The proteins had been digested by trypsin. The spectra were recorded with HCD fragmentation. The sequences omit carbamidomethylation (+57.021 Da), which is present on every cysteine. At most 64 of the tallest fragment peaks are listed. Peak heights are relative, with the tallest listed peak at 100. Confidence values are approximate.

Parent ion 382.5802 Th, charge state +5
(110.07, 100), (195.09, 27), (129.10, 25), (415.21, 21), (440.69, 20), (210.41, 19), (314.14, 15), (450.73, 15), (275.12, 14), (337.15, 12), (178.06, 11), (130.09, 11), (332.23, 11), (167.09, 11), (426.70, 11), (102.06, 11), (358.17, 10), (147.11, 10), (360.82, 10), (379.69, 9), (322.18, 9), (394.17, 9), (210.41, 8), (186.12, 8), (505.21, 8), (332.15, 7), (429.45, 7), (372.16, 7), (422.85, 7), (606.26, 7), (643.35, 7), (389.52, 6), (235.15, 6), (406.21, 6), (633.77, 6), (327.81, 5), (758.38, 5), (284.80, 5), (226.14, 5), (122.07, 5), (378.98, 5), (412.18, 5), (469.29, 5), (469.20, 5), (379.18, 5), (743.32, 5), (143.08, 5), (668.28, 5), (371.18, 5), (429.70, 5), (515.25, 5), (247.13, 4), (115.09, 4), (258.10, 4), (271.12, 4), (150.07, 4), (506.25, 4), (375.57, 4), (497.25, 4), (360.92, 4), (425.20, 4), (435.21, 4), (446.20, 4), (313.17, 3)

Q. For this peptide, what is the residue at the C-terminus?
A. K, lysine.

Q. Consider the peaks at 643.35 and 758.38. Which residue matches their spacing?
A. For a gap of 115.03, the match is aspartate (D), with residue mass 115.03.

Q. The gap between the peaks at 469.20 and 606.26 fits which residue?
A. The observed gap, 137.06, agrees with the residue mass of histidine (H), 137.06.

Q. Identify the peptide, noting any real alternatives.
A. GHHHHHHEAADSSHGKK
Confidence in the match: 99%

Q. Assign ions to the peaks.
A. immonium E = 102.06; immonium H = 110.07; internal AA-28 = 115.09; y1-18 = 129.10; y1-17 = 130.09; internal AA = 143.08; y1 = 147.11; a2 = 167.09; internal GK = 186.12; b2 = 195.09; y4^2+ = 235.15; internal HH-28 = 247.13; internal HH = 275.12; y6-18^2+ = 313.17; b3-18 = 314.14; y6^2+ = 322.18; b3 = 332.15; y3 = 332.23; b8^3+ = 337.15; b9^3+ = 360.82; y7-17^2+ = 371.18; b6^2+ = 372.16; prec-18^5+ = 378.98; prec-17^5+ = 379.18; y7^2+ = 379.69; y11^3+ = 389.52; y8-18^2+ = 406.21; internal HHH = 412.18; y8^2+ = 415.21; b11^3+ = 422.85; y12^3+ = 435.21; b7^2+ = 440.69; y9^2+ = 450.73; b4 = 469.20; y4 = 469.29; b8^2+ = 505.21; y10-18^2+ = 506.25; y10^2+ = 515.25; b5 = 606.26; b11^2+ = 633.77; y6 = 643.35; b12-18^2+ = 668.28; b6 = 743.32; y7 = 758.38